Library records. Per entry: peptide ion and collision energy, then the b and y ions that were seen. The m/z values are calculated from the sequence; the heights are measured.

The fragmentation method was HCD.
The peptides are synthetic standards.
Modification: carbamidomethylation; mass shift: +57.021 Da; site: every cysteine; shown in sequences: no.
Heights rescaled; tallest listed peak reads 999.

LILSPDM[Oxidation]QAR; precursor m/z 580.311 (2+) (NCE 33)
175.119 350 y1+
227.175 999 b2+
340.259 105 b3+
367.169 815 y6++
374.215 39 y3+
410.685 185 y7++
427.292 60 b4+
521.250 180 y4+
636.277 114 y5+
733.330 788 y6+
820.362 616 y7+
914.465 47 b8+
933.446 813 y8+
1046.530 213 y9+

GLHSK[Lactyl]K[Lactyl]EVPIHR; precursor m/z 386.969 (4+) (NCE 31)
156.593 34 y2++
171.113 349 b2+
174.776 8 y4+++
175.119 839 y1+
199.111 41 b5+++
261.661 986 y4++
308.172 325 b3+
311.195 156 y5++
312.178 784 y2+
317.519 45 y7+++
375.716 70 y6++
384.224 41 y8+++
395.204 162 b4+
398.222 124 b6++
413.235 93 y9+++
425.262 316 y3+
458.921 15 y10+++
462.743 113 b7++
475.775 127 y7++
512.277 86 b8++
522.315 999 y4+
560.803 4 b9++
575.833 24 y8++
595.320 162 b5+
621.383 94 y5+
750.426 79 y6+
795.436 27 b6+
924.479 109 b7+
950.542 8 y7+
1023.547 14 b8+

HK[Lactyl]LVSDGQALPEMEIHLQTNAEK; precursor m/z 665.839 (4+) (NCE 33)
147.113 172 y1+
213.127 12 b5+++
275.671 42 b4++
276.155 56 y2+
319.187 74 b5++
338.182 200 b2+
347.193 54 y3+
376.701 36 b6++
405.211 133 b7++
451.266 164 b3+
461.235 57 y4+
469.241 99 b8++
470.746 47 y8++
504.759 184 b9++
513.921 177 y13+++
527.288 38 y9++
550.335 467 b4+
562.283 100 y5+
591.809 18 y10++
637.367 132 b5+
657.330 178 y11++
690.342 136 y6+
721.851 100 y12++
752.394 266 b6+
770.377 999 y13++
803.426 245 y7+
809.415 118 b7+
826.919 84 y14++
937.474 262 b8+
940.485 371 y8+
1008.511 466 b9+
1053.569 123 y9+
1121.595 49 b10+
1182.611 79 y10+
1313.652 100 y11+
1442.694 31 y12+
1539.747 28 y13+

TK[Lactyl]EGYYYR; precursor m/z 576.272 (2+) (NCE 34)
175.119 208 y1+
302.171 225 b2+
338.182 48 y2+
431.214 58 b3+
488.235 6 b4+
501.246 84 y3+
525.748 27 y7++
664.309 71 y4+
721.330 544 y5+
850.373 999 y6+
1050.489 93 y7+

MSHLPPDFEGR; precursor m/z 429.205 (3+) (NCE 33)
175.119 999 y1+
232.140 448 y2+
356.139 435 b3+
361.183 387 y3+
469.223 252 b4+
508.251 482 y4+
623.278 240 y5+
720.331 208 y6+
817.384 98 y7+

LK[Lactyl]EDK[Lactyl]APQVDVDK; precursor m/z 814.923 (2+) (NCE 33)
147.113 61 y1+
262.140 122 y2+
314.207 467 b2+
361.208 110 y3+
443.250 105 b3+
476.235 255 y4+
558.277 41 b4+
575.304 155 y5+
703.362 29 y6+
758.380 68 y12++
758.393 68 b5+
800.415 999 y7+
829.430 55 b6+
871.452 338 y8+
1071.568 146 y9+
1186.595 221 y10+
1315.638 428 y11+
1515.754 13 y12+

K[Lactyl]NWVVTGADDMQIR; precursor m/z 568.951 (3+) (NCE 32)
175.119 999 y1+
288.203 260 y2+
315.166 446 b2+
416.262 185 y3+
429.229 83 b7++
453.211 17 y8++
501.246 419 b3+
547.302 619 y4+
553.269 12 y10++
600.314 391 b4+
645.295 89 b11++
662.329 205 y5+
699.382 77 b5+
777.356 539 y6+
848.393 111 y7+
905.415 550 y8+
1006.462 169 y9+
1105.531 28 y10+

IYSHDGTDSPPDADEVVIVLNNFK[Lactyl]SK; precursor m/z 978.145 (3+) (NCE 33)
147.113 749 y1+
234.145 364 y2+
348.190 272 y5++
434.261 739 y3+
581.329 427 y4+
800.824 367 b15++
809.415 828 y6+
922.499 999 y7+
976.401 721 b9+
1021.568 570 y8+

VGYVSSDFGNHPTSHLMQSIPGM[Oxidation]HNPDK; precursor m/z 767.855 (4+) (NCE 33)
147.113 87 y1+
157.097 106 b2+
320.160 456 b3+
359.193 213 y3+
419.229 64 b4+
456.206 183 y8++
473.235 55 y4+
610.294 62 y5+
814.351 114 y7+
855.388 54 b8+
884.064 53 y24+++
911.404 999 y8+
912.410 443 b9+
953.451 116 y17++
1021.980 73 y18++
1024.488 81 y9+
1107.513 51 y20++
1111.520 152 y10+
1260.564 90 b12+
1370.619 63 y12+

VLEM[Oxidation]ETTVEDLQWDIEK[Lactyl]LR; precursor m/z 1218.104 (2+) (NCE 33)
175.119 551 y1+
213.160 243 b2+
288.203 204 y2+
342.202 279 b3+
488.319 358 y3+
489.238 162 b4+
617.362 278 y4+
618.280 210 b5+
730.446 635 y5+
845.473 385 y6+
1031.552 578 y7+
1159.611 397 y8+
1272.695 503 y9+
1387.722 597 y10+
1516.764 999 y11+
1615.833 315 y12+
1716.880 357 y13+
1817.928 288 y14+

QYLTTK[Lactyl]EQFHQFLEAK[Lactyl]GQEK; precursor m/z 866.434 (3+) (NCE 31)
147.113 397 y1+
276.155 177 y2+
292.129 412 b2+
331.179 88 y5++
404.214 137 y3+
404.216 137 b6++
405.213 286 b3+
461.235 534 y4+
487.761 65 y8++
506.261 50 b4+
561.295 112 y9++
661.352 106 y5+
674.830 112 b10++
693.854 156 y11++
732.389 602 y6+
767.388 102 y12++
807.425 14 b6+
812.394 21 b12++
831.418 165 y13++
861.431 416 y7+
936.467 82 b7+
974.515 305 y8+
995.997 163 y15++
1046.521 493 y16++
1097.045 303 y17++
1097.544 999 b17++
1121.584 484 y9+
1153.587 174 y18++
1211.594 11 b9+
1249.642 288 y10+
1386.701 153 y11+
1790.871 16 y14+

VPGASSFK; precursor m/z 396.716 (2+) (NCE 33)
147.113 227 y1+
197.128 48 b2+
254.150 11 b3+
294.181 155 y2+
325.187 4 b4+
347.182 793 y7++
381.213 121 y3+
468.245 132 y4+
539.282 147 y5+
596.304 999 y6+
693.357 308 y7+

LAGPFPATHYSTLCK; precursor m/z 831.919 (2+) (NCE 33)
147.113 102 y1+
185.128 85 b2+
242.150 62 b3+
307.143 323 y2+
339.203 23 b4+
420.228 45 y3+
454.718 23 y7++
486.271 29 b5+
505.242 28 y8++
521.275 52 y4+
589.287 583 y10++
608.307 177 y5+
662.821 71 y11++
711.348 67 y12++
739.858 206 y13++
771.371 180 y6+
775.377 124 y14++
892.468 26 b9+
908.429 160 y7+
1009.477 158 y8+
1055.531 26 b10+
1080.514 110 y9+
1177.567 999 y10+
1243.611 33 b12+
1324.635 142 y11+
1356.695 33 b13+
1478.710 54 y13+

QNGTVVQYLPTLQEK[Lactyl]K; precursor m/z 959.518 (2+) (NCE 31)
147.113 213 y1+
243.109 231 b2+
300.130 77 b3+
347.229 197 y2+
401.178 61 b4+
476.271 92 y3+
500.246 47 b5+
599.315 60 b6+
604.330 91 y4+
717.414 96 y5+
818.462 32 y6+
890.437 58 b8+
895.488 3 y15++
915.515 999 y7+
1003.521 6 b9+
1028.599 177 y8+
1100.573 25 b10+
1191.662 193 y9+
1319.721 188 y10+
1418.789 266 y11+
1517.857 43 y12+
1571.806 10 b14+
1618.905 30 y13+
1675.927 9 y14+
1771.922 16 b15+